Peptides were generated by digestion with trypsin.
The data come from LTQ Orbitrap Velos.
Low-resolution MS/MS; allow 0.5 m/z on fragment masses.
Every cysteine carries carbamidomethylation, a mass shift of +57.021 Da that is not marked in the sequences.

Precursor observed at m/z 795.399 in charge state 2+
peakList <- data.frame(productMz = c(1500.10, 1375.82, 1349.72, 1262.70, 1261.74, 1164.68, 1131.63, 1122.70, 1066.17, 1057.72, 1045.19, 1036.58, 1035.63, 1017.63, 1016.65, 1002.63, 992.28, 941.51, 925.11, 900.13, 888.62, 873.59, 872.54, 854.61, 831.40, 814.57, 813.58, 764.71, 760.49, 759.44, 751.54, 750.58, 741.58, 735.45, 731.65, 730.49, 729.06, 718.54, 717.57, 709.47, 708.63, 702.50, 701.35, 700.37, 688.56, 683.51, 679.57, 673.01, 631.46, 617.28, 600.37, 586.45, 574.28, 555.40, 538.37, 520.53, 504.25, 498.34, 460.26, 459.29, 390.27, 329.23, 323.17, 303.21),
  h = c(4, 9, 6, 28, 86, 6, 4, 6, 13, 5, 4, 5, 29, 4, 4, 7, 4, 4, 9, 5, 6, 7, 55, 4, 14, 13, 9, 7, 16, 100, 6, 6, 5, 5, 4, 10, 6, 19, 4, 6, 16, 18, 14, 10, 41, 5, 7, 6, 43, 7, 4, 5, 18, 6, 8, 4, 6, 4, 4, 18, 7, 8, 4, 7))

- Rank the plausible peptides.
  TLNPEYLGQDGVQR (prob. 0.99)

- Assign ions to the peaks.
  303.21,y(2)
459.29,y(4)
574.28,y(5)
702.50,y(6)
759.44,y(7)
872.54,y(8)
1035.63,y(9)
1164.68,y(10)
1261.74,y(11)
631.46,y(11)^2
1375.82,y(12)
688.56,y(12)^2
329.23,b(3)
555.40,b(5)
718.54,b(6)
831.40,b(7)
888.62,b(8)
1016.65,b(9)
1131.63,b(10)
741.58,y(7)-H2O
854.61,y(8)-H2O
1017.63,y(9)-H2O
538.37,b(5)-NH3
700.37,b(6)-H2O
701.35,b(6)-NH3
813.58,b(7)-H2O
814.57,b(7)-NH3
460.26,y(4) M+1
760.49,y(7) M+1
873.59,y(8) M+1
1036.58,y(9) M+1
1262.70,y(11) M+1

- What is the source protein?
  Complement C3 (JEQ12_016412, A0A836AC75), residues 920 to 933 (not unique: other genes encoding it, 2).

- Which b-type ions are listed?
  b3, b5, b6, b7, b8, b9 and b10.